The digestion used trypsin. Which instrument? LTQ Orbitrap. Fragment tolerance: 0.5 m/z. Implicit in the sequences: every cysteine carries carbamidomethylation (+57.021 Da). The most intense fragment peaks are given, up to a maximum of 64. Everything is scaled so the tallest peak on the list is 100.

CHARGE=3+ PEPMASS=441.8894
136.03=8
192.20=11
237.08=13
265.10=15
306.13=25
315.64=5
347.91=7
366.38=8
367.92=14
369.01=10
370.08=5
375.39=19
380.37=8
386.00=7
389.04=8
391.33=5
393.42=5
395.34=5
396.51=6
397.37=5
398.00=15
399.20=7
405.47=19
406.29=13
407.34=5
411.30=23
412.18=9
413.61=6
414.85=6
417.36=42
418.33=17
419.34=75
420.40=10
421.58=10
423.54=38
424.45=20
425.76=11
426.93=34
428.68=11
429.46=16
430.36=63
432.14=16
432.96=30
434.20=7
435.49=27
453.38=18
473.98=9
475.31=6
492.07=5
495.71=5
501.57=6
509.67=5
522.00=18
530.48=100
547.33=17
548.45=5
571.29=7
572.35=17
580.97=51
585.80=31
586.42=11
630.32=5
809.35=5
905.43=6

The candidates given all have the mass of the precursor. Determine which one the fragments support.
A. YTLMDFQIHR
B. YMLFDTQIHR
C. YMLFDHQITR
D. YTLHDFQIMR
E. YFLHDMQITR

Option D. b and y ions matched: 6 for A, 2 for B, 2 for C, 16 for D and 3 for E.

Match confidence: very high, 99%
Assigned peaks: y8++ 530.48, y3 419.34, y9++ 580.97, y2 306.13, y6++ 405.47, b7++ 453.38, y4 547.33, b2 265.10, a2 237.08, y3 iso1 420.40, y7++ 473.98, Imm-Y 136.03, b6-H2O++ 380.37, b7 905.43, y4 iso1 548.45, b5++ 315.64, y6 809.35, b8++ 509.67, b5 630.32